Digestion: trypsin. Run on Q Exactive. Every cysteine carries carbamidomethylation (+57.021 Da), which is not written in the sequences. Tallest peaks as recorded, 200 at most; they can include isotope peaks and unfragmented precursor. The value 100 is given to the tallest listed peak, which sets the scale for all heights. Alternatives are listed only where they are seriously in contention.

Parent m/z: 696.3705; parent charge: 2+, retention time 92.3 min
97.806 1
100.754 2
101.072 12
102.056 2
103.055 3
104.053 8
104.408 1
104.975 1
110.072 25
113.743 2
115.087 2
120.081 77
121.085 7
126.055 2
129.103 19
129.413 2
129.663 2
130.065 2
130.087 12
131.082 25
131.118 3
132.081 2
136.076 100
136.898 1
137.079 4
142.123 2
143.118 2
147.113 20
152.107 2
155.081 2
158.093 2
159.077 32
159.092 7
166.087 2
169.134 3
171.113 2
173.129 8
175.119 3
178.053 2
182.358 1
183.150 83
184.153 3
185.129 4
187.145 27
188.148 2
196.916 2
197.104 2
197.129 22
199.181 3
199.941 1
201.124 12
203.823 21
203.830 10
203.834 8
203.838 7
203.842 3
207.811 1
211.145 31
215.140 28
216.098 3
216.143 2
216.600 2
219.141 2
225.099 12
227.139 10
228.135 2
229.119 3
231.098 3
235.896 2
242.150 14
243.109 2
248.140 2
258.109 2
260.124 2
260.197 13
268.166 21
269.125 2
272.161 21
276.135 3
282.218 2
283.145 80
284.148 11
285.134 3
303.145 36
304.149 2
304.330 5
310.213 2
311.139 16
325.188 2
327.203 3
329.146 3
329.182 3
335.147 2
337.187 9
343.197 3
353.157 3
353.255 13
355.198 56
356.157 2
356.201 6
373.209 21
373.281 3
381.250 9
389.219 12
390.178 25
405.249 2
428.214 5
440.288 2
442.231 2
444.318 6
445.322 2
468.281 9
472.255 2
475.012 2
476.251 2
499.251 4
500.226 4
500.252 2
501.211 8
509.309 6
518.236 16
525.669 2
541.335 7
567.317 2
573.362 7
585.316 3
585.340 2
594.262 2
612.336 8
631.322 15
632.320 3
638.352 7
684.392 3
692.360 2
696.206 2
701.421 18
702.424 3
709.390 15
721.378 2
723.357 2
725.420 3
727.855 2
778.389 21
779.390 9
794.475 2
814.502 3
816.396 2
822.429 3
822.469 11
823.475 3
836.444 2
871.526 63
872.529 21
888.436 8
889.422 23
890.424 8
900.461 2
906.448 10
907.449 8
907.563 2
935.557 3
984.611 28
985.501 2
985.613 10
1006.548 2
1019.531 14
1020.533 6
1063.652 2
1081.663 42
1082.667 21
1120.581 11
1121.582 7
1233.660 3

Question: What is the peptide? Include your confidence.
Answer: SALTIQFIQSHF
Posterior probability: 0.99

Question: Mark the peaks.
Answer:
  166.087 y1+
  303.145 y2+
  390.178 y3+
  518.236 y4+
  631.322 y5+
  778.389 y6+
  906.448 y7+
  1019.531 y8+
  1120.581 y9+
  1233.660 y10+
  159.077 b2+
  272.161 b3+
  373.209 b4+
  285.134 y2-H2O+
  500.226 y4-H2O+
  501.211 y4-NH3+
  888.436 y7-H2O+
  889.422 y7-NH3+
  355.198 b4-H2O+
  468.281 b5-H2O+
  131.082 a2+
  325.188 TIQ-H2O internal
  329.182 IQS internal
  335.147 QSH-H2O internal
  343.197 TIQ internal
  353.157 QSH internal
  389.219 IQF internal
  476.251 FIQS internal
  101.072 imm Q
  110.072 imm H
  120.081 imm F
  121.085 imm F isotope
  304.149 y2+ isotope
  356.201 b4-H2O+ isotope
  632.320 y5+ isotope
  779.390 y6+ isotope
  890.424 y7-NH3+ isotope
  907.449 y7+ isotope
  1020.533 y8+ isotope
  1121.582 y9+ isotope